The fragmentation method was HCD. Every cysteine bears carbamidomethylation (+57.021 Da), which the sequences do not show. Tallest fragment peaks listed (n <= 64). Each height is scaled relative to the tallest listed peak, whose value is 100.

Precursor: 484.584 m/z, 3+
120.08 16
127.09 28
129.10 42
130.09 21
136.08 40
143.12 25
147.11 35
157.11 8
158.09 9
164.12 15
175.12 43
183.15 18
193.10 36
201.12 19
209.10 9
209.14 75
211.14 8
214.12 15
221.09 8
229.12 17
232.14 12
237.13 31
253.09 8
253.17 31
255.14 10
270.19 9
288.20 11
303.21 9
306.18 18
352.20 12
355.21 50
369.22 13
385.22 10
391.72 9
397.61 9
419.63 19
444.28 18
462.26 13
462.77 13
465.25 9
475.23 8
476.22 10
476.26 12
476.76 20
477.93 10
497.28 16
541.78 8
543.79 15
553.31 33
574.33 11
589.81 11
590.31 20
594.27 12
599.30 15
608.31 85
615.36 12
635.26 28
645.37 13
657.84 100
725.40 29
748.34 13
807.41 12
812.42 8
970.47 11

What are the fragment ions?
657.84,y(11)++
608.31,y(10)++
209.14,a(2)
355.21,y(6)++
175.12,y(1)
136.08,imm(Y)
553.31,y(5)
237.13,b(2)
201.12,internal VE-CO
229.12,internal VE
543.79,y(9)++
599.30,y(10)-H2O++
369.22,y(3)
807.41,y(7)-NH3
352.20,y(3)-NH3
970.47,y(8)-NH3
255.14,y(2)-NH3
158.09,y(1)-NH3
465.25,b(4)
157.11,y(1)-H2O

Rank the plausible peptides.
#1 HVEVYDRPSPPR - confident

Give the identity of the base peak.
The ion at m/z 657.84 is y(11)++, corresponding to the last 11 residues (VEVYDRPSPPR), charge 2+.

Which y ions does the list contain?
y1, y3, y5, y6, y9, y10 and y11.

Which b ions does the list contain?
b2 and b4.